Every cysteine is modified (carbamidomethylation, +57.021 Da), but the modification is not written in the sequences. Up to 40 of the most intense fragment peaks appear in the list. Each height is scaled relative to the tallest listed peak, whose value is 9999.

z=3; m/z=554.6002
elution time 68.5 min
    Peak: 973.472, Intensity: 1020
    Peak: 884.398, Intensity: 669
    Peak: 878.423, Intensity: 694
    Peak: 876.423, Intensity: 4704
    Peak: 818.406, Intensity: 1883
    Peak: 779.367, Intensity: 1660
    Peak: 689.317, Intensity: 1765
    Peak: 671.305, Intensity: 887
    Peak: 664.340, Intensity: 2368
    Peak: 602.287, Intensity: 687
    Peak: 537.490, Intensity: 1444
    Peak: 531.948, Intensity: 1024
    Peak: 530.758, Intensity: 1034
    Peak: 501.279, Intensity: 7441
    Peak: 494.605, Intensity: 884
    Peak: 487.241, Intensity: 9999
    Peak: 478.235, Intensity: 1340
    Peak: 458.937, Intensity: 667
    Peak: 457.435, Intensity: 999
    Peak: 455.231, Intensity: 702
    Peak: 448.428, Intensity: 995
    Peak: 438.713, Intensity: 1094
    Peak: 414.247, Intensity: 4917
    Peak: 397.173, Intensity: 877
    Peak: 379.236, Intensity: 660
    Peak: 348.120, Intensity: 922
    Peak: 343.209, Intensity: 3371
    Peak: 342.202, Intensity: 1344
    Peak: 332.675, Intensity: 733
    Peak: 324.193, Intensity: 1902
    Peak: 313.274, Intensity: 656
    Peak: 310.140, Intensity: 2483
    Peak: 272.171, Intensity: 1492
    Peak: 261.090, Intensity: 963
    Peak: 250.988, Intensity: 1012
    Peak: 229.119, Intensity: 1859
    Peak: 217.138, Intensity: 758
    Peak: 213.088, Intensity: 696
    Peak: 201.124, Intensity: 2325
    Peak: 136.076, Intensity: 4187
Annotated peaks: y2 +PR at 272.171; y3 +A at 343.209; y4 +A at 414.247; y5 +S at 501.279; y6 +Y at 664.340; y6²⁺ at 332.675; y7 +D at 779.367; y8 +P at 876.423; y8²⁺ at 438.713; y9 +P at 973.472; y9²⁺ at 487.241; y10²⁺ +S at 530.758; b2 +EV at 229.119; b3 +L at 342.202; b5 +ME at 602.287; b6 +S at 689.317; y9-H2O²⁺ at 478.235; b3-H2O at 324.193; b4-H2O at 455.231; b6-H2O at 671.305; a2 at 201.124; internal PD at 213.088; internal ME at 261.090; internal PPD at 310.140; internal MES at 348.120; internal SPPD at 397.173; imm Y at 136.076
Top candidate: EVLMESPPDYSAAPR
Est. probability: 99%
Modified residues: none | Matched intensity: 84% | From protein: Surfactant protein C (SFTPC, P11686) | Position in protein: 7-21

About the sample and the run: Sample: Homo sapiens. Protease: trypsin. The data were collected using HCD fragmentation.